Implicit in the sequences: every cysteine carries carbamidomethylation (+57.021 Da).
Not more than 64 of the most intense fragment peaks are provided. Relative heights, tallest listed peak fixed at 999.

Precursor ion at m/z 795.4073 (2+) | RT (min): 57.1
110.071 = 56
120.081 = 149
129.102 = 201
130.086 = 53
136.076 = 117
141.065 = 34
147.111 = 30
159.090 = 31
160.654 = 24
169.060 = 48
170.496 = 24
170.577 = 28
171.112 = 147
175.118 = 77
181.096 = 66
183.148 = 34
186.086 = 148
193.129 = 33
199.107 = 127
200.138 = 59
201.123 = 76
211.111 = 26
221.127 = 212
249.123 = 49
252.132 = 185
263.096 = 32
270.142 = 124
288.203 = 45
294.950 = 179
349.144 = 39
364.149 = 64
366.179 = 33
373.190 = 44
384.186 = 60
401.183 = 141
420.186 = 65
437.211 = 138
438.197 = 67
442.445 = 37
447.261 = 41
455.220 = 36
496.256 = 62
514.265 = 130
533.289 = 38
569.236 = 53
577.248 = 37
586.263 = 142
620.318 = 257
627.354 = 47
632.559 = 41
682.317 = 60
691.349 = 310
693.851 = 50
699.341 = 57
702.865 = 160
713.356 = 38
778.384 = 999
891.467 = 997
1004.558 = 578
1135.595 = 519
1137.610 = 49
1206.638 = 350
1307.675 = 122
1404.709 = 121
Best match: ANPTAMLLSASNMLR (0.99)
Chemical formula: C66H116N20O21S2; Explained intensity: 77%; Backbone bonds with an ion: 12 of 14; Taxon: Homo sapiens; Precursor neutral mass: 1588.800 Da
Fragment assignments: b2-17 169.060 | int PT-28 171.112 | y1 175.118 | int PT-18 181.096 | b2 186.086 | int PT 199.107 | int LS 201.123 | int PTA-18 252.132 | int PTA 270.142 | y2 288.203 | b4-18 366.179 | b4 384.186 | int PTAM 401.183 | b5-18 437.211 | b5-17 438.197 | b5 455.220 | int PTAML 514.265 | y4 533.289 | b6-17 569.236 | b6 586.263 | y5 620.318 | int PTAMLL 627.354 | b7-17 682.317 | y6 691.349 | b7 699.341 | y13^2 702.865 | y7 778.384 | y8 891.467 | y9 1004.558 | y10 1135.595 | y11 1206.638 | y12 1307.675 | y13 1404.709

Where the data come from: In terms of species, the sample is from Homo sapiens. The spectra were recorded with HCD fragmentation.